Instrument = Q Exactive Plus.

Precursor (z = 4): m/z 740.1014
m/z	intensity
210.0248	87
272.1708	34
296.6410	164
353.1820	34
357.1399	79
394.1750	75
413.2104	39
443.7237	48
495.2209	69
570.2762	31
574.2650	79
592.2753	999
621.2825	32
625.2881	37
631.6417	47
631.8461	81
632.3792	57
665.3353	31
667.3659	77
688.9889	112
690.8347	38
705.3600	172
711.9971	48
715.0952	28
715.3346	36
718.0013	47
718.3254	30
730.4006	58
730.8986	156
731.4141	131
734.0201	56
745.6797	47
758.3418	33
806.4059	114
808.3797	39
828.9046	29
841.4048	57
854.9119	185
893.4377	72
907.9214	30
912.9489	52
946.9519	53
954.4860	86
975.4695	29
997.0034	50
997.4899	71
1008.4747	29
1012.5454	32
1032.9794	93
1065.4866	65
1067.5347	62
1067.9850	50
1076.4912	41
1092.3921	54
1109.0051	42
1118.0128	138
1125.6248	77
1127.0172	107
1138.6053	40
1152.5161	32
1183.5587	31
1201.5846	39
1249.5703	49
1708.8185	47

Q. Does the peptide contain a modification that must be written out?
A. Yes - carbamidomethylation on C24.

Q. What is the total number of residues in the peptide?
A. It contains 26 residues.

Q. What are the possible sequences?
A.
- AEKYEHKSEVKTYDPSGDSTLPTC(+57.02)SK, 99%

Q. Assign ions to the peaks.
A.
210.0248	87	?
272.1708	34	?
296.6410	164	y5^2
353.1820	34	y6^2
357.1399	79	int(DPSG)
394.1750	75	y3
413.2104	39	?
443.7237	48	b7^2
495.2209	69	y4
570.2762	31	b14^3
574.2650	79	y5-H2O
592.2753	999	y5
621.2825	32	b5
625.2881	37	y12^2
631.6417	47	b16^3
631.8461	81	?
632.3792	57	?
665.3353	31	b11^2
667.3659	77	?
688.9889	112	b18^3
690.8347	38	?
705.3600	172	y6
711.9971	48	?
715.0952	28	?
715.3346	36	?
718.0013	47	b19^3
718.3254	30	b19^3 isotope
730.4006	58	?
730.8986	156	?
731.4141	131	?
734.0201	56	y20^3
745.6797	47	?
758.3418	33	b6
806.4059	114	y7
808.3797	39	?
828.9046	29	?
841.4048	57	?
854.9119	185	b14^2
893.4377	72	y8
907.9214	30	?
912.9489	52	?
946.9519	53	b16^2
954.4860	86	?
975.4695	29	b17^2
997.0034	50	?
997.4899	71	?
1008.4747	29	y9
1012.5454	32	?
1032.9794	93	b18^2
1065.4866	65	y10
1067.5347	62	?
1067.9850	50	b19-NH3^2
1076.4912	41	b19^2
1092.3921	54	?
1109.0051	42	?
1118.0128	138	b20-H2O^2
1125.6248	77	?
1127.0172	107	b20^2
1138.6053	40	?
1152.5161	32	y11
1183.5587	31	b21^2
1201.5846	39	b10
1249.5703	49	y12
1708.8185	47	b14

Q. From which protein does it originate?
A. Nucleolar protein 58 (Nop58, Q6DFW4), residues 416 to 441.

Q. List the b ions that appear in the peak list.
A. b5, b6, b7, b10, b11, b14, b16, b17, b18, b19, b20 and b21.

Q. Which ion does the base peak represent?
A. Assignment for m/z 592.2753: y5, i.e. the last 5 residues (PTCSK), charge 1+.

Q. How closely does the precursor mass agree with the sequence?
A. Error +0.2 ppm vs. calculated m/z 740.1013.